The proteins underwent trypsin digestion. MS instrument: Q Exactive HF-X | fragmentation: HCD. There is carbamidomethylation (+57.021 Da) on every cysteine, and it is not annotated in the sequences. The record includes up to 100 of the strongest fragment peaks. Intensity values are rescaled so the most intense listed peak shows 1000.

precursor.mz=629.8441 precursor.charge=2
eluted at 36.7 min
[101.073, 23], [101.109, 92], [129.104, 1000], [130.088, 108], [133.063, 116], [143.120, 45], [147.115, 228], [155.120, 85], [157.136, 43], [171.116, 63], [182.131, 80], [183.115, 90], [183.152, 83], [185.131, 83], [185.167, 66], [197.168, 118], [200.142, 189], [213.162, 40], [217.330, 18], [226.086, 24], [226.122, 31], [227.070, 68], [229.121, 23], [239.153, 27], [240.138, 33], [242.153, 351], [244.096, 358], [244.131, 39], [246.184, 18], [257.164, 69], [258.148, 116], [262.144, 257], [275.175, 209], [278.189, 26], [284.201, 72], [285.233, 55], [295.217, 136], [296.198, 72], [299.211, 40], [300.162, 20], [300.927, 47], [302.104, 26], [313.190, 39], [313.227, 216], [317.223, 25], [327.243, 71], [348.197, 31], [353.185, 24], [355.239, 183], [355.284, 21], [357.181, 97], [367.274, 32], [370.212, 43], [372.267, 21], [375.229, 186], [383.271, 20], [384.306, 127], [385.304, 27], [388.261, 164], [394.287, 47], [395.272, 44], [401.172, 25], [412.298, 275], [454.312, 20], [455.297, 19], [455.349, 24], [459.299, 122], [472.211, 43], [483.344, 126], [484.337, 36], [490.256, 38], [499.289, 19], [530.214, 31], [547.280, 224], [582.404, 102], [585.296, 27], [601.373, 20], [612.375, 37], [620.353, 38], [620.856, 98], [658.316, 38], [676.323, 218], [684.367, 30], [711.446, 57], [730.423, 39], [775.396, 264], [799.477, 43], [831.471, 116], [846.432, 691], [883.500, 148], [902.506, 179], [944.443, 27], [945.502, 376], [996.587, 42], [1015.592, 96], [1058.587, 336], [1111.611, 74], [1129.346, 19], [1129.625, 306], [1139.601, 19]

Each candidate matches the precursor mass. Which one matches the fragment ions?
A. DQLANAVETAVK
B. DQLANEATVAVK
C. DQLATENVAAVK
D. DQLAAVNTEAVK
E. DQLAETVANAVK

C: DQLATENVAAVK.

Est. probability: 0.99
Labelled peaks: y1-H2O (129.104), b2 (244.096), y1 (147.115), y9 (902.506), y4 (388.261), y8 (831.471), y1-NH3 (130.088), b3 (357.181), y10 (1015.592), K immonium (101.109), b2-NH3 (227.070), y3-H2O (299.211), y7 (730.423), b6 (658.316), y3 (317.223), b2-H2O (226.086), Q immonium (101.073), y6 (601.373), y2 (246.184)
Apparently also in the isolation window: KALVAVEGDIDK, 2+, precursor 629.37. Ions: b2 (200.142), y2 (262.144), b3 (313.227), y3 (375.229), b4 (412.298), y4 (490.256), y5 (547.280), b6 (582.404), y6 (676.323), b7 (711.446), y7 (775.396), y8 (846.432), b9 (883.500), y9 (945.502), b10 (996.587), y10 (1058.587), b11 (1111.611), y11 (1129.625)